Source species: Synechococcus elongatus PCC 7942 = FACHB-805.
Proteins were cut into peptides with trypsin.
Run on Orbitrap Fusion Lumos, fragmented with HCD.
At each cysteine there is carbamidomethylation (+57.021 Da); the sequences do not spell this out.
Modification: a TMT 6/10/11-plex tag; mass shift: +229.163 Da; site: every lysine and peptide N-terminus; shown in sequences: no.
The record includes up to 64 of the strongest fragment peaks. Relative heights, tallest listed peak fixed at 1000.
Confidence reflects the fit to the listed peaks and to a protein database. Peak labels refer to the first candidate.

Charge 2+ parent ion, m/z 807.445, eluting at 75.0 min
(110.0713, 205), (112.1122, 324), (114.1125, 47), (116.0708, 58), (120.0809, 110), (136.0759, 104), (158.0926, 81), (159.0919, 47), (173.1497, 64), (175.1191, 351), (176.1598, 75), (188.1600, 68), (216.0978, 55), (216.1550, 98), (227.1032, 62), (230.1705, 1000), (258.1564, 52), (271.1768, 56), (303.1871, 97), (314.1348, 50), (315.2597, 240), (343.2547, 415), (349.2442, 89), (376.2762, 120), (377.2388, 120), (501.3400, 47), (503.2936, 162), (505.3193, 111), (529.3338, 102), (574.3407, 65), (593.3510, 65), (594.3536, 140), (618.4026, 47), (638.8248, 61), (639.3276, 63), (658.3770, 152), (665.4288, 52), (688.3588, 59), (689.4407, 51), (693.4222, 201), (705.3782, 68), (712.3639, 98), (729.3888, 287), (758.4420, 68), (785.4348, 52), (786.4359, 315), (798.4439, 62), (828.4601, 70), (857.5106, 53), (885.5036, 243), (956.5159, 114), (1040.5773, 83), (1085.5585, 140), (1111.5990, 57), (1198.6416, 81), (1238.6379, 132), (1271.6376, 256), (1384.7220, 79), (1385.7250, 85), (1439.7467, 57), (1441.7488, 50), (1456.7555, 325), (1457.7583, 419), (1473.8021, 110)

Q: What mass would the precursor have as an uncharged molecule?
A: With 1.00728 as the proton mass, (m/z − 1.00728) × 2 = 1612.875 Da.

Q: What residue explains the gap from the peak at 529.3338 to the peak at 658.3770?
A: Spacing 129.0432 -> glutamate (E), residue mass 129.0426.

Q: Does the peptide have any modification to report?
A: No, nothing to report.

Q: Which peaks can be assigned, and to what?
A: 175.1191: y1 +R, 503.2936: y4 +SQL, 729.3888: y6 +PE, 828.4601: y7 +V, 956.5159: y8 +Q, 1085.5585: y9 +E, 1271.6376: y10 +W, 343.2547: b1 +L, 529.3338: b2 +W, 658.3770: b3 +E, 786.4359: b4 +Q, 885.5036: b5 +V, 1111.5990: b7 +PE, 1198.6416: b8 +S, 158.0926: y1-NH3, 271.1768: y2-NH3, 712.3639: y6-NH3, 315.2597: a1, 501.3400: a2, 758.4420: a4, 857.5106: a5, 798.4439: p-H2O²⁺, 314.1348: int. PES, 159.0919: imm. W, 230.1705: tag ion

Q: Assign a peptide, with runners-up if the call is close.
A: LWEQVPESQLR
Match probability: 0.99